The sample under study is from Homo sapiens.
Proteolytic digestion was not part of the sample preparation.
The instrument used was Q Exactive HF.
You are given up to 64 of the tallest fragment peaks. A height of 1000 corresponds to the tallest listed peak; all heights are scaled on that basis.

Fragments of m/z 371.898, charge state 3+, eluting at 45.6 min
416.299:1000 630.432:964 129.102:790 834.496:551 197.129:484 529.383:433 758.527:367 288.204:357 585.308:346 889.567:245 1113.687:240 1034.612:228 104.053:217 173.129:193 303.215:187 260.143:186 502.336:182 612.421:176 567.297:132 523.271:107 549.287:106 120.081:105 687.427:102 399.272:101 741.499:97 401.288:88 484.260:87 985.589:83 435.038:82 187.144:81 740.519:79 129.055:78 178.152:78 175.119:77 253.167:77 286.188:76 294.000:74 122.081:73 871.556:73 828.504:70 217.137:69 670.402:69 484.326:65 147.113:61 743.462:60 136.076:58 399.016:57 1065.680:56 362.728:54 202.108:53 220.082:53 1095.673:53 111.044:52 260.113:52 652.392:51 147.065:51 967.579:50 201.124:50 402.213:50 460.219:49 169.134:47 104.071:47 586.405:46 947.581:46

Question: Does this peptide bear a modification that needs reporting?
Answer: Yes. On the peptide: cyclisation to pyroglutamate on the N-terminus.

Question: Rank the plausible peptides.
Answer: [Gln->pyro-Glu]-QLMKTIIRK
Confidence: secure, 99%

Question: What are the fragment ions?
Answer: y3 416.299, y5 630.432, y1-H2O 129.102, a2 197.129, y4 529.383, y6 758.527, b5 585.308, y7 889.567, p 1113.687, imm(M) 104.053, y2 303.215, internal-MK 260.143, y5-H2O 612.421, b5-H2O 567.297, y3-NH3 399.272, y6-NH3 741.499, b4 484.260, y6-H2O 740.519, y2-NH3 286.188, y7-H2O 871.556, internal-TIIR 484.326, y1 147.113, b8 967.579

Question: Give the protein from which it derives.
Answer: Histone-lysine N-methyltransferase ASH1L (ASH1L, Q9NR48), residues 977 to 985.